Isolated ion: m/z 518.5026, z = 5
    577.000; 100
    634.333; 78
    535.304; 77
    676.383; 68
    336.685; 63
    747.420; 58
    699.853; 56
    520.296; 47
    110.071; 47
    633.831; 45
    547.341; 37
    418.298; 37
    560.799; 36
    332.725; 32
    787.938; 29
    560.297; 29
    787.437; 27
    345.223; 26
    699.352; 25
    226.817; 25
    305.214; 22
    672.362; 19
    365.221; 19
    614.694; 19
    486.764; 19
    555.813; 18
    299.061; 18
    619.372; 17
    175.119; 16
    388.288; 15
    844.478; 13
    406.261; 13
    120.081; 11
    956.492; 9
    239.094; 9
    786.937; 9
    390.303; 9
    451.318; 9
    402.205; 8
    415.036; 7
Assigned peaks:
y1 +K[+304.2071] 451.32
y3^2+ +GR 332.73
y6^2+ +PYN[+0.9840] 520.30
y7^2+ +A 555.81
y10^3+ +GEK[+304.2071] 577.00
y11^3+ +L 614.69
b1 +[+304.2071]-I 418.30
b2 +E 547.34
b3 +E 676.38
b4 +A 747.42
a1 390.30
internal-GEK[+304.2071] 619.37
cleaved tag 305.21
Top hit: [+304.2071]-IEEALGEK[+304.2071]APYN[+0.9840]GRK[+304.2071] [high]
Modifications: a TMTpro tag on the N-terminus, a TMTpro tag on K8, deamidation on N12 and a TMTpro tag on K15
Precursor mass error: -1.0 ppm
Cleavages seen: 9 of 14
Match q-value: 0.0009
Precursor neutral mass: 2587.477 Da
Stretches of unproven order: G6-K8, P10-N12, G13-R14

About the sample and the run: Proteolytic enzyme: trypsin. MS instrument: Orbitrap Fusion Lumos.